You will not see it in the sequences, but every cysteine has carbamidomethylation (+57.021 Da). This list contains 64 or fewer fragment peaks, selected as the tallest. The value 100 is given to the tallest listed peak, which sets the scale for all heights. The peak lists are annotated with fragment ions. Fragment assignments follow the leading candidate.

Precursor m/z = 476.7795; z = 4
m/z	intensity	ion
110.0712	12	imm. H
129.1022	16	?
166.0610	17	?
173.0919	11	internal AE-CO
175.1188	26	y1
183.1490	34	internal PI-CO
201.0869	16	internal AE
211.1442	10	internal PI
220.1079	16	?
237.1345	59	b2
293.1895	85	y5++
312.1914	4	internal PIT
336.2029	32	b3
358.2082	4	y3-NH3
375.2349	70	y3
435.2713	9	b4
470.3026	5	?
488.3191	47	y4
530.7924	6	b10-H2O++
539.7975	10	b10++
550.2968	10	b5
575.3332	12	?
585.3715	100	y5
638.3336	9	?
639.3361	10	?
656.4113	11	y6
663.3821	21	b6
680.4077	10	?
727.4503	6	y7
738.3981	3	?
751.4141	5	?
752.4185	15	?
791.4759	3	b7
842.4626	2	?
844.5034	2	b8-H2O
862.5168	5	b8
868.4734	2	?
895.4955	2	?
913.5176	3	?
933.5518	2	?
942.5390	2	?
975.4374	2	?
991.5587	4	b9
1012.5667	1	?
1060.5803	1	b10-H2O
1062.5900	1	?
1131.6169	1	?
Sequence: VHVVDLKAESVAAPITVR 99%
Precursor mass error: -0.1 ppm | Share of listed intensity explained: 82% | Protein's organism: Homo sapiens | Order not shown by the fragments: V1-H2, T16-V17

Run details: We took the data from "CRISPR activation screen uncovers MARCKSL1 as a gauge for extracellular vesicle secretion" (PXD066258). The sample was taken from Homo sapiens. Proteins were cut into peptides with trypsin. Peptides were fragmented with HCD.